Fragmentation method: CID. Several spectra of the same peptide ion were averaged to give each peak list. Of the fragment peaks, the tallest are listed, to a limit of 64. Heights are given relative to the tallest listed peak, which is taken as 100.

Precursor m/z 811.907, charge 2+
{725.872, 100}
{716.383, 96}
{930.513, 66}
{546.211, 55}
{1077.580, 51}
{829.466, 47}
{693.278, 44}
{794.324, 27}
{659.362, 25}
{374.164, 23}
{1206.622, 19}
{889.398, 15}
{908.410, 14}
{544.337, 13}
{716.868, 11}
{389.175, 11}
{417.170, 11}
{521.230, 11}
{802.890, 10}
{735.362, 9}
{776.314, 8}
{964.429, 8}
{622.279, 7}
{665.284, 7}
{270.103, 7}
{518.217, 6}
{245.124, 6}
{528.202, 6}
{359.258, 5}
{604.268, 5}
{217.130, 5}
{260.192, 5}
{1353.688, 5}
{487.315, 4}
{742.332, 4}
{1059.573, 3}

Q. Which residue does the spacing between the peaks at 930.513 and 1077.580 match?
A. Here the gap is 147.067, a match for phenylalanine (F) with its residue mass of 147.068.

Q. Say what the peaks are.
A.
ion	m/z
y2	260.19
y3	359.26
y4	487.32
y5	544.34
y6	659.36
y7	716.38
y8	829.47
y9	930.51
y10	1077.58
y11	1206.62
y12	1353.69
y13++	725.87
b3	270.10
b4	417.17
b5	546.21
b6	693.28
b7	794.32
b9	964.43
y10-H2O	1059.57
y13-H2O++	716.87
b5-H2O	528.20
b7-H2O	776.31
b8-H2O	889.40
a4	389.18
a5	518.22
a6	665.28
p-H2O++	802.89
internal-PF-CO	217.13
internal-PF	245.12
internal-PFE	374.16
internal-PFEF	521.23
internal-PFEFT	622.28
internal-PFEFTL	735.36

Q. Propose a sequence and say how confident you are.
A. GDPFEFTLGN[Deamidated]GQVIK
Certainty: 99%
Other contenders: none

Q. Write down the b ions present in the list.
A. b3, b4, b5, b6, b7 and b9.

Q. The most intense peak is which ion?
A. m/z 725.872 is due to y13++, that is, the last 13 residues (PFEFTLGNGQVIK), charge 2+.

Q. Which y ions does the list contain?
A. y2, y3, y4, y5, y6, y7, y8, y9, y10, y11, y12 and y13.